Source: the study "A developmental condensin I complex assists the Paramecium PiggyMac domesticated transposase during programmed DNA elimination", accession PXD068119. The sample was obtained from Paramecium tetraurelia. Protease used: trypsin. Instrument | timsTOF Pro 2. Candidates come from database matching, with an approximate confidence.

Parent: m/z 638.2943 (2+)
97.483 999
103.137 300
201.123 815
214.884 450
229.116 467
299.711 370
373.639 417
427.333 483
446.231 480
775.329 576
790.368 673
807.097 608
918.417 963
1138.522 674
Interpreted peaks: [(446.231, "y4"), (790.368, "y7"), (918.417, "y9"), (229.116, "b2"), (201.123, "a2")]
Top candidate: DIEGASEQEAAR, highly likely
Modifications: none
Molecular formula: C50H82N16O23
Share of listed intensity explained: 41%
Backbone bonds with an ion: 4 of 11
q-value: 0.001
Taxon: Paramecium tetraurelia